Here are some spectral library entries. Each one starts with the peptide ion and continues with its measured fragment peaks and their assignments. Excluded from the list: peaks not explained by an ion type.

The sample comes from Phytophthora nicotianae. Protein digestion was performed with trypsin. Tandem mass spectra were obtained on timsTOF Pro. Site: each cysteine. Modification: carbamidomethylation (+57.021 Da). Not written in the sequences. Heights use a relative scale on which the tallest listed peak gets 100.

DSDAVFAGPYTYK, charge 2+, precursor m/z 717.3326
• 274.105 — 2.0 (internal SDA)
• 300.085 — 2.7 (b3-H2O)
• 318.097 — 13.3 (b3)
• 361.135 — 1.7 (a4)
• 371.121 — 4.1 (b4-H2O)
• 389.131 — 15.7 (b4)
• 411.222 — 1.2 (y3)
• 460.206 — 7.2 (a5)
• 488.201 — 15.3 (b5)
• 617.266 — 2.8 (b6-H2O)
• 635.266 — 8.0 (b6)
• 653.340 — 1.7 (y5-H2O)
• 671.345 — 7.0 (y5)
• 688.298 — 1.1 (b7-H2O)
• 706.311 — 7.7 (b7)
• 708.340 — 1.3 (prec-H2O++)
• 728.362 — 40.8 (y6)
• 799.402 — 41.0 (y7)
• 928.463 — 1.7 (y8-H2O)
• 946.470 — 100.0 (y8)
• 1045.539 — 16.5 (y9)
• 1116.587 — 6.2 (y10)
• 1231.619 — 1.7 (y11)
Posterior probability: 0.99

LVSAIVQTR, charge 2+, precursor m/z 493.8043
• 371.234 — 1.6 (b4)
• 404.233 — 4.9 (y3)
• 437.262 — 1.4 (y8++)
• 503.297 — 10.4 (y4)
• 616.380 — 14.5 (y5)
• 687.418 — 12.7 (y6)
• 756.436 — 4.6 (y7-H2O)
• 774.451 — 100.0 (y7)
• 855.511 — 1.9 (y8-H2O)
• 873.516 — 6.5 (y8)
Posterior probability: 0.99

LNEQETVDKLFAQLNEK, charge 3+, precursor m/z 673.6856
• 357.182 — 1.4 (b3)
• 614.282 — 1.4 (b5)
• 631.347 — 2.2 (y5)
• 635.993 — 1.2 (y16+++)
• 667.681 — 1.6 (prec-H2O+++)
• 702.379 — 9.2 (y6)
• 815.416 — 1.7 (b14++)
• 849.449 — 6.8 (y7)
• 929.428 — 1.3 (b8)
• 962.530 — 2.1 (y8)
• 1040.477 — 1.1 (b9-NH3)
• 1142.610 — 1.5 (a10)
• 1170.608 — 2.6 (b10)
• 1205.657 — 3.4 (y10)
• 1317.684 — 1.4 (b11)
• 1388.741 — 1.2 (y12-NH3)
• 1405.774 — 8.0 (y12)
• 1516.801 — 2.8 (y13-H2O)
• 1534.809 — 13.4 (y13)
• 1645.848 — 2.6 (y14-NH3)
• 1662.873 — 12.4 (y14)
• 1773.897 — 2.5 (y15-H2O)
• 1791.918 — 29.6 (y15)
• 1872.935 — 1.8 (b16)
• 1888.953 — 4.0 (y16-NH3)
• 1905.963 — 16.9 (y16)
• 2019.044 — 100.0 (prec)
Posterior probability: 0.99